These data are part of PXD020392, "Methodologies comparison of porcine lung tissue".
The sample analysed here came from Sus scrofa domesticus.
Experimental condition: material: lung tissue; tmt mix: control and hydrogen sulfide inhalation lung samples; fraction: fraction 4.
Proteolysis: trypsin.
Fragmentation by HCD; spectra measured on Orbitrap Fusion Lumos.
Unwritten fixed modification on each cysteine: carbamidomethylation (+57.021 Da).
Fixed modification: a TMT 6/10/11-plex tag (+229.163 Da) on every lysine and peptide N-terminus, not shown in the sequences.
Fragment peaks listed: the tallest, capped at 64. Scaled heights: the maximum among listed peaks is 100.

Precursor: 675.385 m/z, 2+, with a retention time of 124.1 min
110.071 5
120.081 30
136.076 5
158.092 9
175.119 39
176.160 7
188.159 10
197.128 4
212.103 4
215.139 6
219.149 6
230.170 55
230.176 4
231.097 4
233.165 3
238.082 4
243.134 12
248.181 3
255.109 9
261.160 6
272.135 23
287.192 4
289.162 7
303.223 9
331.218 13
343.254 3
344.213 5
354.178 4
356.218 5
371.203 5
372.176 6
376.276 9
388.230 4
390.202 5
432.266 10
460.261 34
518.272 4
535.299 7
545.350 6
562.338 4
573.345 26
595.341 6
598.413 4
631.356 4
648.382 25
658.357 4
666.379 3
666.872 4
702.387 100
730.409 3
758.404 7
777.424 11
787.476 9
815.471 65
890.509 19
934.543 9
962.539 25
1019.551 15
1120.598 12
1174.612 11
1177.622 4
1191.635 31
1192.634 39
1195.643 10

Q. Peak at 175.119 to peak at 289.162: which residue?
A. Gap: 114.043 | Match: asparagine (N) | Residue mass: 114.043

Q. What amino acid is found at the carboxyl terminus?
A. Arginine (R)

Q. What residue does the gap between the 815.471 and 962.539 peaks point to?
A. The gap equals 147.068 and corresponds to phenylalanine (F), which has a residue mass of 147.068.

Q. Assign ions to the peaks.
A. y1 +R at 175.12, y2 +N at 289.16, y3 +V at 388.23, y4 +F at 535.30, y5 +L at 648.38, y6 +E at 777.42, y7 +I at 890.51, y8 +E at 1019.55, b1 +T at 331.22, b2 +E at 460.26, b3 +I at 573.35, b4 +E at 702.39, b5 +L at 815.47, b6 +F at 962.54, y1-17 at 158.09, y2-17 at 272.14, y3-17 at 371.20, y4-17 at 518.27, y5-17 at 631.36, a1 at 303.22, a2 at 432.27, a3 at 545.35, a5 at 787.48, a6 at 934.54, parent-18(2+) at 666.38, parent-17(2+) at 666.87, internal-EI-28 at 215.14, internal-LF-28 at 233.17, internal-EI at 243.13, internal-LF at 261.16, internal-IEL at 356.22, internal-EIE at 372.18, internal-ELF at 390.20, imm. F at 120.08, cleaved tag at 230.17

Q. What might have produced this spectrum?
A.
1. TEIELFVNR, 99%

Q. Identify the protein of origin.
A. Transmembrane 9 superfamily member (TM9SF2, A0A8D1CSQ8), residues 58 to 66.

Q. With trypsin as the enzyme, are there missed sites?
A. None.

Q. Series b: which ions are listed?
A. b1, b2, b3, b4, b5 and b6.

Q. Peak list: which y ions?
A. y1, y2, y3, y4, y5, y6, y7 and y8.